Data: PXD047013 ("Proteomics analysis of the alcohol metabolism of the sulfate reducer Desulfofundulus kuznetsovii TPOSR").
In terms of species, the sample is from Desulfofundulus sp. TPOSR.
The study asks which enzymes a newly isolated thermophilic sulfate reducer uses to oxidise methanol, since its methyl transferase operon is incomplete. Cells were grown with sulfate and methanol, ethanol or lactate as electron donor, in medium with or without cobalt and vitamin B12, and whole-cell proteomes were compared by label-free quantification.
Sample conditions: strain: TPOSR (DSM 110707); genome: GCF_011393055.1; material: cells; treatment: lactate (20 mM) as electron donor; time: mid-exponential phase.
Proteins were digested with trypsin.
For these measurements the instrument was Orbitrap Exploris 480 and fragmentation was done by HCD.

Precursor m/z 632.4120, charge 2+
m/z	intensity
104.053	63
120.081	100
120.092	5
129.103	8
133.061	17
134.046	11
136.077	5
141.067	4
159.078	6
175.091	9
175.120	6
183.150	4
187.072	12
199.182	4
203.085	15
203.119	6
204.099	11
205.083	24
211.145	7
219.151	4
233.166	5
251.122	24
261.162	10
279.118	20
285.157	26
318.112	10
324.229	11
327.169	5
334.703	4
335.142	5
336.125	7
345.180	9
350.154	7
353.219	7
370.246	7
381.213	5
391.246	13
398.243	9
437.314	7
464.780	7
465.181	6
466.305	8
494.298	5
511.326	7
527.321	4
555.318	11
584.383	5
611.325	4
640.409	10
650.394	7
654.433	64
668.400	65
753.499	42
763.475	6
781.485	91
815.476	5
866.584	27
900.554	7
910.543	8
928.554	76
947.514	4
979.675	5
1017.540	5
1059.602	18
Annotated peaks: 175.120 y1; 654.433 y6; 753.499 y7; 866.584 y8; 979.675 y9; 285.157 b3; 398.243 b4; 511.326 b5; 370.246 y3-17; 381.213 b4-17; 494.298 b5-17
Possible sequences: {"LGNLLVPAVVLR": "90%"}
Mods: none | Elemental formula: C59H106N16O14 | Precursor error: +1.6 ppm | Bonds covered: 5 of 11 | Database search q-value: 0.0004 | Order not fixed by the main ion series: L1-N3, P7-L11